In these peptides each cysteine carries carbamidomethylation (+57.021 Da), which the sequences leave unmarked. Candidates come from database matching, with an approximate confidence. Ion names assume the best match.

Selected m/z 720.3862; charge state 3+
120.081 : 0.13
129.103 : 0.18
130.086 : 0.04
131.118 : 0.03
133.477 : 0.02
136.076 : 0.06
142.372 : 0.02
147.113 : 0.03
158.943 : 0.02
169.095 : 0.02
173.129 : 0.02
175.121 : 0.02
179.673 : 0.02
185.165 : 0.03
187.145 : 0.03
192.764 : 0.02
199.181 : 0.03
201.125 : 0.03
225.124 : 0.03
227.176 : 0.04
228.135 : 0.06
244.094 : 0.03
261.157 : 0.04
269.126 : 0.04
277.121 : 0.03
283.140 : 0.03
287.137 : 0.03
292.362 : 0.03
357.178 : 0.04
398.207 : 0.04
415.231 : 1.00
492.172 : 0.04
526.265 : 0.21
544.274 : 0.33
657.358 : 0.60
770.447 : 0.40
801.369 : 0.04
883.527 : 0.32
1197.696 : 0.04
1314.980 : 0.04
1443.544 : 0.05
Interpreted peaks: 120.081 is imm. F, 129.103 is y1-H2O, 130.086 is y1-NH3, 147.113 is y1, 173.129 is TV-CO internal, 199.181 is LL-CO internal, 201.125 is TV internal, 227.176 is LL internal, 228.135 is b2, 244.094 is NE internal, 261.157 is y2, 269.126 is PGN internal, 277.121 is FE internal, 357.178 is b3, 398.207 is y4-NH3, 415.231 is y4, 526.265 is y5-H2O, 544.274 is y5, 657.358 is y6, 770.447 is y7, 883.527 is y8
Top candidate: LNEAKQDFETVLLLEPGNK with an M+1 precursor
Posterior probability: 90%
Mods: none
Chemical formula: C96H156N24O32
Calculated mass: 2157.1317 Da
Cleavages seen: 9 of 18
Protein's organism: Homo sapiens

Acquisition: Sampled organism(s): Homo sapiens. Protein digestion was performed with trypsin. Note that fragmentation was by HCD.